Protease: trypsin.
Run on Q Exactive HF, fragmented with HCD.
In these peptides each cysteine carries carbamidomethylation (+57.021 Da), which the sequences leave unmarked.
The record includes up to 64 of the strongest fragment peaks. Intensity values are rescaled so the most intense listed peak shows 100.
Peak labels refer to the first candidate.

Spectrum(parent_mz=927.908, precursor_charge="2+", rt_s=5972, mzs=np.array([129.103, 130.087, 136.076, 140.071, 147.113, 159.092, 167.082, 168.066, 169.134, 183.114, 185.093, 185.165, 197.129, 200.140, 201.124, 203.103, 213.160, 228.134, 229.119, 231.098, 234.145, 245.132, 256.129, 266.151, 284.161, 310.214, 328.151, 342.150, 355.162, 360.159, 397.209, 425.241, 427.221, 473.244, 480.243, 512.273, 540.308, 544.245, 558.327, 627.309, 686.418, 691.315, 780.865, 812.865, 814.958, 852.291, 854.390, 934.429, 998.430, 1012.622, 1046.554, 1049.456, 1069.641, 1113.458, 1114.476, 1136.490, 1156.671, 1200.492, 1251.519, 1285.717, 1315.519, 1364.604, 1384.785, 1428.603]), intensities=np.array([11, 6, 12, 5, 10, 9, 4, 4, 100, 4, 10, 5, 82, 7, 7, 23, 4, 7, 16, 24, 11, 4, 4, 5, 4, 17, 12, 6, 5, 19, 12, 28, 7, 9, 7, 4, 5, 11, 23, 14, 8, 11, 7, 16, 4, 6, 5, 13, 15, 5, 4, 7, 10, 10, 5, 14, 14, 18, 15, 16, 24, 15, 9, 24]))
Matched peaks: [(129.103, "y1-H2O"), (130.087, "y1-NH3"), (136.076, "Imm-Y"), (147.113, "y1"), (203.103, "a2"), (231.098, "b2"), (234.145, "y2"), (310.214, "int PVL"), (328.151, "b3"), (397.209, "y3"), (425.241, "int PVLD"), (427.221, "b4"), (480.243, "y4-CH4SO"), (512.273, "int PVLDS"), (540.308, "b5"), (544.245, "y4"), (691.315, "y5"), (780.865, "y14-CH4SO^2"), (812.865, "y14^2"), (934.429, "y8-CH4SO"), (998.430, "y8"), (1049.456, "y9-CH4SO"), (1113.458, "y9"), (1136.490, "y10-CH4SO"), (1200.492, "y10"), (1251.519, "y11-CH4SO"), (1315.519, "y11"), (1364.604, "y12-CH4SO"), (1428.603, "y12")]
Peptide matches:
  TEPVLDSDGSYFM[Oxidation]YSK, probability 0.99
Share of listed intensity explained: 47%
Cleavages seen: 12 of 15
Precursor neutral mass: 1853.801 Da
Peptide ends: one end was not made by the enzyme
Residues whose order the peaks leave open: T1-E2, G9-Y11